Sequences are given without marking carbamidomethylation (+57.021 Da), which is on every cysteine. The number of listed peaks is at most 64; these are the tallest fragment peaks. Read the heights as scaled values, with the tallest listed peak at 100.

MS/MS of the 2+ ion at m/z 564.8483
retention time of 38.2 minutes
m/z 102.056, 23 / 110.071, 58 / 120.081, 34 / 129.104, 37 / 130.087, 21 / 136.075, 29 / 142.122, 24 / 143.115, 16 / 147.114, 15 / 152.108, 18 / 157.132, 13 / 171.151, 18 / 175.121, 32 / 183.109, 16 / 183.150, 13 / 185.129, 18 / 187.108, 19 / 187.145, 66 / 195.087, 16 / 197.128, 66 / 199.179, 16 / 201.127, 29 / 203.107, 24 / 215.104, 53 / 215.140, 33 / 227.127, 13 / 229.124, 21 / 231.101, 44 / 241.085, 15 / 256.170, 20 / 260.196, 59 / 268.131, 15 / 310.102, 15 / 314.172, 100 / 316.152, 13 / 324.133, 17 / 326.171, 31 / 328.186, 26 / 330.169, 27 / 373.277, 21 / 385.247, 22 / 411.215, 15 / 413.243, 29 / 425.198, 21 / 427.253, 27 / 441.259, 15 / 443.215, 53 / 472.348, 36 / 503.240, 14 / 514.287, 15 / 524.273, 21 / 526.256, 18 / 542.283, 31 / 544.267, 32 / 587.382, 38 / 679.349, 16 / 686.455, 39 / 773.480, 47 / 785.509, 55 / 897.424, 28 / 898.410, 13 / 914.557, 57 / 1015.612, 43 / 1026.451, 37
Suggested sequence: LTEVVDVILK (confidence 99%)
Calculated monoisotopic mass: 1127.6802 Da; Intensity explained: 48%; Cleavages seen: 9 of 9; From protein: Tubulin-specific chaperone D (TBCD, G1SH86); Precursor neutral mass: 1127.682 Da; Order not shown by the fragments: none
Assigned peaks: 102.056 [imm. E], 129.104 [y1-18], 130.087 [y1-17], 147.114 [y1], 187.145 [a2], 197.128 [b2-18], 215.140 [b2], 260.196 [y2], 314.172 [int(VVD)], 326.171 [b3-18], 328.186 [int(EVV)], 330.169 [int(TEV)], 373.277 [y3], 413.243 [int(VVDV)], 427.253 [int(VDVI)], 443.215 [int(EVVD)], 472.348 [y4], 587.382 [y5], 686.455 [y6], 785.509 [y7], 914.557 [y8], 1015.612 [y9]

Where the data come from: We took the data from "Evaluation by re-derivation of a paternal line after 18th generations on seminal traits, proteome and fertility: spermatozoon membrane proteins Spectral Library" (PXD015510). Sampled organism(s): Oryctolagus cuniculus cuniculus. Pooled sperm membrane protein extracts resolved by 1D SDS-PAGE, 5 gel slices in-gel trypsin digested; nanoLC C18 30-min gradient on TripleTOF 5600, data-dependent acquisition for SWATH spectral library. Sample conditions: strain: paternal line R; material: spermatozoa. Cleaved with trypsin. The data come from TripleTOF 5600.